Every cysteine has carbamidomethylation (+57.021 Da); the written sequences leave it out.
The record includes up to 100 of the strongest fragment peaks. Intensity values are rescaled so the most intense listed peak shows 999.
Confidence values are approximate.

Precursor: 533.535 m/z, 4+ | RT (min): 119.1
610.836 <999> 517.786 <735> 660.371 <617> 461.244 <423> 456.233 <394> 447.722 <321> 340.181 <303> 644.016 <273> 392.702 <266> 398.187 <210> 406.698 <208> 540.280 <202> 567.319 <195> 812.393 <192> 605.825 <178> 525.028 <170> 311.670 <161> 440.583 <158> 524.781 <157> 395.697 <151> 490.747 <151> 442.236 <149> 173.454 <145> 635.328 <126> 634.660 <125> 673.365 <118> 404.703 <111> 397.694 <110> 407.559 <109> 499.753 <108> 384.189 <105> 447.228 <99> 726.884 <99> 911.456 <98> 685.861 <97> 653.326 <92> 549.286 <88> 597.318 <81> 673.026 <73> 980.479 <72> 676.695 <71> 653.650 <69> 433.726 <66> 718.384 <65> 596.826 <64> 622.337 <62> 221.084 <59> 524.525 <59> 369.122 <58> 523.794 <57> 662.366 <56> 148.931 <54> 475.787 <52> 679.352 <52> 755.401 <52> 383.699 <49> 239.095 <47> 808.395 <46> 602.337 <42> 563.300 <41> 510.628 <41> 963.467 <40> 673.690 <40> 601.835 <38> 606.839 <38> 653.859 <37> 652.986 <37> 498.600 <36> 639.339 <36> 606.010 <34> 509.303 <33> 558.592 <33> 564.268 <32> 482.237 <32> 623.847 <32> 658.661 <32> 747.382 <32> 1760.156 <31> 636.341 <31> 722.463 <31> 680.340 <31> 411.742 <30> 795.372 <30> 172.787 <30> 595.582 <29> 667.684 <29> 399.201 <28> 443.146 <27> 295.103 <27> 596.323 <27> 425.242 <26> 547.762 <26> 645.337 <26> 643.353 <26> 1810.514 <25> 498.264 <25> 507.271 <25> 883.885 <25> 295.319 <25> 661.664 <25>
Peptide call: unknown
Measured neutral mass: 2130.111 Da

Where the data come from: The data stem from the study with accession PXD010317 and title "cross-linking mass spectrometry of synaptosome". The sample under study is from Mus musculus. Synaptosomes/microsomes isolated by sucrose-gradient centrifugation, cross-linked with 1 mM DSSO, reduced, alkylated, Lys-C/trypsin digested, SCX fractionated; C18 reversed-phase LC on Orbitrap with CID-MS2-MS3-ETD-MS2 acquisition. Proteins were proteolysed with trypsin. Mass spectrometer LTQ Orbitrap Elite, fragmentation CID.